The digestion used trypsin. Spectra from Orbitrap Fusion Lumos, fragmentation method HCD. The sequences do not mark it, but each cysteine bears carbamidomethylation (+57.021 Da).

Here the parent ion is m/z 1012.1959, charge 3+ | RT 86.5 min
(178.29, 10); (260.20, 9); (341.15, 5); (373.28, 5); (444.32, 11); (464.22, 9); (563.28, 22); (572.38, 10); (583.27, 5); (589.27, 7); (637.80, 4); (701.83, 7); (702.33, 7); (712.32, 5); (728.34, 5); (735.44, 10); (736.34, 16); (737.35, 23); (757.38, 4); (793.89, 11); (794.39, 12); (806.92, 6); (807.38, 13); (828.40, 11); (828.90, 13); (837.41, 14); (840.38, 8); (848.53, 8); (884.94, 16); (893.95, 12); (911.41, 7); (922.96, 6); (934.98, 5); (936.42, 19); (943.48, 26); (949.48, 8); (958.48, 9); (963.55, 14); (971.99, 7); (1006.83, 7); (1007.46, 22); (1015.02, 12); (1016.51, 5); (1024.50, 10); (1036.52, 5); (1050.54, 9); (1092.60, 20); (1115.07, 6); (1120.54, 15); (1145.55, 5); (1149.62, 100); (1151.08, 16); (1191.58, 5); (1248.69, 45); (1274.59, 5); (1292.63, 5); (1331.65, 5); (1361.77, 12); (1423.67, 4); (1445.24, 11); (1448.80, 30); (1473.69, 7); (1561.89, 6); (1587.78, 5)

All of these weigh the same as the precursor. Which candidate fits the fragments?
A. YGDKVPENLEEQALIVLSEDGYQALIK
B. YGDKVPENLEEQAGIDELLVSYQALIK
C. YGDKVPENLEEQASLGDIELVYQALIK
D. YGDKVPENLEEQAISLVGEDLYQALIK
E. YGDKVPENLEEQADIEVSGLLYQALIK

D.

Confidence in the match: 0.99
What each peak is: 1149.62 y10; 1248.69 y11; 1448.80 y13; 943.48 b17 2+; 737.35 b13 2+; 563.28 b5; 1092.60 y9; 884.94 b16-H2O 2+; 963.55 y8; 837.41 b15 2+; 828.90 b15-H2O 2+ isotope; 794.39 b14 2+ isotope; 893.95 b16 2+; 1361.77 y12; 444.32 y4; 793.89 b14 2+; 828.40 b15-H2O 2+; 572.38 y5; 735.44 y6; 260.20 y2; 464.22 b4; 848.53 y7; 702.33 b12 2+ isotope; 1473.69 b13; 971.99 b18 2+; 701.83 b12 2+; 1561.89 y14; 373.28 y3; 1331.65 b24 2+; 1145.55 b10; 1036.52 b19 2+; 1274.59 b11; 583.27 internal-PENLE; 934.98 b17-NH3 2+; 341.15 internal-PEN; 1016.51 b9; 728.34 b13-H2O 2+; 712.32 internal-PENLEE; 637.80 b11 2+
Likely also present: TKEPGAQAEPLYLDVMTALAEAFNNGER, 3+, precursor 1012.50. Ions: 589.27 y5; 736.34 y6; 807.38 y7; 936.42 y8; 1007.46 y9; 1120.54 y10; 1191.58 y11; 1292.63 y12; 1423.67 y13